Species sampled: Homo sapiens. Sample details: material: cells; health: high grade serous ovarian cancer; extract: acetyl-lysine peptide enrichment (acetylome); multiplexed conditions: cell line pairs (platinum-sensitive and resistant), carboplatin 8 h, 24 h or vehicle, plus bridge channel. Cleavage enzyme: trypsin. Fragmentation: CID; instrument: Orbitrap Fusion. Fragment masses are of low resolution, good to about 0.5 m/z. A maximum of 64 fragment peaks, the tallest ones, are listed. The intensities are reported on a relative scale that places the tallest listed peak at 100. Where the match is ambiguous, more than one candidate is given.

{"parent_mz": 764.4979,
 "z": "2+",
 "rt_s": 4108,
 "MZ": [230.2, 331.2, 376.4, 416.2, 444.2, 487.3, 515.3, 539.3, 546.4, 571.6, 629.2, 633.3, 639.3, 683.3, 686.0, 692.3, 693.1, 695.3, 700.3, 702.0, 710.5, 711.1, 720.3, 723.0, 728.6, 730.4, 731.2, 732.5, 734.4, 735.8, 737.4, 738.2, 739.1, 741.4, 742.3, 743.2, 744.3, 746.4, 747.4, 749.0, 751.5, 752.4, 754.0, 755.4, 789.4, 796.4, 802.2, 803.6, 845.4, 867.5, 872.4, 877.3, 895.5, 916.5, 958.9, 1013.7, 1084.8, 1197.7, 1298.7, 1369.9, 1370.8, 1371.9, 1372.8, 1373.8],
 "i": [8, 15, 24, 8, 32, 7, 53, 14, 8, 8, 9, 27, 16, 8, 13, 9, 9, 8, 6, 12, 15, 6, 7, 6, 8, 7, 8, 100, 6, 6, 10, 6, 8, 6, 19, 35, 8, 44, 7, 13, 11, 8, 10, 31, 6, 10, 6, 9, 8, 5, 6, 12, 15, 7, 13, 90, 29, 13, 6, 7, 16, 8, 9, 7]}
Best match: [TMT6plex]-TIAPALVSK[Acetyl]K[TMT6plex]
How sure: 99%
Modifications: a TMT 6/10/11-plex tag on the N-terminus, acetylation on K9 and a TMT 6/10/11-plex tag on K10 | Theoretical neutral mass: 1526.9802 Da | Mass error: +0.7 ppm | Bonds covered: 8 of 9 | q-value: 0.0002 | Protein match: Alpha-enolase (ENO1, P06733) | Residues: 72-81
Peak annotations:
b1	331.2
a2	416.2
b2	444.2
a3	487.3
b3	515.3
y2	546.4
y3	633.3
b5	683.3
y4	732.5
parent-H2O(2+)	755.4
b6	796.4
y5	845.4
a7	867.5
b7	895.5
y6	916.5
y7	1013.7
y8	1084.8
y9	1197.7